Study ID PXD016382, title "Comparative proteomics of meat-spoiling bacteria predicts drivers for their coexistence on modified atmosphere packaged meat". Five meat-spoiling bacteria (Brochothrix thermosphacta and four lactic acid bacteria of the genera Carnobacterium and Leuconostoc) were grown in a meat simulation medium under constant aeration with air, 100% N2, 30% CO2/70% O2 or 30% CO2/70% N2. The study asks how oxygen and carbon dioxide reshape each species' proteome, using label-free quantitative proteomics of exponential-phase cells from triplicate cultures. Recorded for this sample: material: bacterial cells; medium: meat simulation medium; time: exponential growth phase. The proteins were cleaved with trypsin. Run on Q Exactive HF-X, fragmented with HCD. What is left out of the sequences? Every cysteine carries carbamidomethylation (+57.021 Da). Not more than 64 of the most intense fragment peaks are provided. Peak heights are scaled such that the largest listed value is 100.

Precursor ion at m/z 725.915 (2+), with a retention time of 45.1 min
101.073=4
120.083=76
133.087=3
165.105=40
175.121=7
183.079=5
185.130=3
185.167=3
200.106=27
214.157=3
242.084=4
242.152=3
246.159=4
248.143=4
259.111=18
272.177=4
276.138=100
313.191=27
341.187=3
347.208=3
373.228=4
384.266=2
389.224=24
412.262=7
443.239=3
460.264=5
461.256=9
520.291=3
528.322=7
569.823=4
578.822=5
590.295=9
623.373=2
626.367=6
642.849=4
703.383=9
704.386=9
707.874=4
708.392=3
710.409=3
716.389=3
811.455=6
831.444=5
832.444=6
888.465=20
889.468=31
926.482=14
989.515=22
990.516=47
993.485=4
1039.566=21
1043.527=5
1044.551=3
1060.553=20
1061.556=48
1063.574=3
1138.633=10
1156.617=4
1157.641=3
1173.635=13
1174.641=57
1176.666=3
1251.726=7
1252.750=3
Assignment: AQLVIDTSHLTPR
Match confidence: confident, 99%
PTMs: none; Monoisotopic mass: 1449.7940 Da
Annotation:
* 101.073 = immonium Q
* 175.121 = y1
* 183.079 = b2-NH3
* 200.106 = b2
* 272.177 = y2
* 313.191 = b3
* 373.228 = y3
* 384.266 = a4
* 412.262 = b4
* 520.291 = y9²⁺
* 569.823 = y10²⁺
* 623.373 = y5
* 626.367 = y11²⁺
* 710.409 = y6
* 811.455 = y7
* 926.482 = y8
* 1039.566 = y9
* 1138.633 = y10
* 1251.726 = y11